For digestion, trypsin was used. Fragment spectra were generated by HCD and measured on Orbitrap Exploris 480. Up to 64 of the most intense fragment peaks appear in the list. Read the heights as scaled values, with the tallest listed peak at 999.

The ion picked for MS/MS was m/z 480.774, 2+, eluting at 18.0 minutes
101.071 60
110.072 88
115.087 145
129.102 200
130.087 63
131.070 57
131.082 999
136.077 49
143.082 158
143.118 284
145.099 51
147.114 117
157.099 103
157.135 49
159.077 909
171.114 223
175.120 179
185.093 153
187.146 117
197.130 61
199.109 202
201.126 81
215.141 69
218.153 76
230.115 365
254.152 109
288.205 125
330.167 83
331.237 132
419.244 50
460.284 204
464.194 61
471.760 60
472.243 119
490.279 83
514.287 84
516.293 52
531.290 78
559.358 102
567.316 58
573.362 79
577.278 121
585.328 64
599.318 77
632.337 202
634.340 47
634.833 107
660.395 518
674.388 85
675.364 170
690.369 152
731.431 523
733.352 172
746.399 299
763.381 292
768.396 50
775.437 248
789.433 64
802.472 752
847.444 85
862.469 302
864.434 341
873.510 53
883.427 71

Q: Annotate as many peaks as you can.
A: 115.087 int(AA-CO), 129.102 y1-H2O, 130.087 y1-NH3, 131.082 a2, 143.082 int(AA), 147.114 y1, 159.077 b2, 201.126 y2-NH3, 218.153 y2, 230.115 b3, 330.167 int(SLE), 331.237 y3, 460.284 y4, 573.362 y5, 660.395 y6, 731.431 y7, 802.472 y8, 873.510 y9

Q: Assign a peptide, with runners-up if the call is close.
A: SAAASLELAK - 99%

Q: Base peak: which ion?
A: The ion a2 gives the peak at m/z 131.082; it corresponds to the first 2 residues (SA), charge 1+, minus CO.

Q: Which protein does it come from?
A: N-acetylmuramoyl-L-alanine amidase (C3Y92_07955, A0A4P6HJA1, Solidesulfovibrio carbinolicus), residues 153 to 162.

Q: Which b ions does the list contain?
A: b2 and b3.

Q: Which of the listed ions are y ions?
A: y1, y2, y3, y4, y5, y6, y7, y8 and y9.